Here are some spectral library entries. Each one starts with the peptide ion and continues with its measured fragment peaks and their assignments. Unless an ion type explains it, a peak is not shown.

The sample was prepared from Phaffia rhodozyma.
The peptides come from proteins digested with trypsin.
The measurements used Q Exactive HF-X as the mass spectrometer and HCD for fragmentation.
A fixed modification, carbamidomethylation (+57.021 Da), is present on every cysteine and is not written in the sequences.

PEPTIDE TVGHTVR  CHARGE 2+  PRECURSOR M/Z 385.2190
110.071 <172> [Imm-H]
112.087 <20> [Imm-R-NH3]
129.102 <75> [int VG-CO]
157.097 <13> [int VG]
158.092 <19> [y1-NH3]
167.093 <43> [int GH-CO]
173.128 <932> [a2]
175.119 <197> [y1]
195.088 <106> [int GH]
201.123 <127> [b2]
239.114 <31> [int HT]
247.645 <52> [y4-H2O²⁺]
256.650 <134> [y4²⁺]
258.145 <12> [b3]
274.187 <37> [y2]
276.156 <116> [y5-H2O²⁺]
278.125 <17> [int GHT-H2O]
285.161 <271> [y5²⁺]
296.135 <41> [int GHT]
325.689 <17> [y6-H2O²⁺]
334.695 <111> [y6²⁺]
357.225 <16> [y3-H2O]
358.208 <13> [y3-NH3]
367.208 <29> [a4]
375.235 <198> [y3]
376.213 <45> [parent-H2O²⁺]
395.203 <23> [b4]
512.294 <90> [y4]
551.305 <43> [y5-H2O]
552.288 <35> [y5-NH3]
569.315 <999> [y5]
668.384 <49> [y6]
Chance of being right: 0.99

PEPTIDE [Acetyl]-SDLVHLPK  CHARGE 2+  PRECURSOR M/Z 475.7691
110.072 <806> [Imm-H]
129.102 <405> [y1-H2O]
130.050 <203> [b1]
130.086 <173> [y1-NH3]
147.113 <458> [y1]
201.123 <285> [int DL-CO]
223.155 <222> [int HL-CO]
226.155 <179> [y2-H2O]
227.066 <364> [b2-H2O]
229.118 <160> [int DL]
237.134 <184> [int VH]
244.165 <999> [y2]
245.077 <84> [b2]
251.150 <494> [int HL]
330.165 <185> [a3]
350.218 <715> [int LVH]
353.733 <113> [y6²⁺]
357.249 <312> [y3]
358.161 <395> [b3]
411.247 <249> [y7²⁺]
457.226 <84> [b4]
463.301 <92> [int LVHL]
465.245 <129> [int DLVH]
494.309 <336> [y4]
593.377 <442> [y5]
594.288 <408> [b5]
706.460 <102> [y6]
707.373 <166> [b6]
821.485 <151> [y7]
Chance of being right: 0.99

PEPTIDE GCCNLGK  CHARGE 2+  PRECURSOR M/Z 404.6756
129.102 <480> [y1-H2O]
130.086 <209> [y1-NH3]
133.043 <243> [Imm-C(cam)]
147.113 <435> [y1]
186.124 <113> [y2-H2O]
190.064 <208> [a2]
204.134 <508> [y2]
216.134 <61> [y4²⁺]
218.059 <275> [b2]
317.218 <233> [y3]
376.165 <237> [y6²⁺]
388.164 <191> [int CNL]
414.233 <79> [y4-NH3]
431.261 <212> [y4]
574.265 <126> [y5-NH3]
591.292 <999> [y5]
Chance of being right: 0.99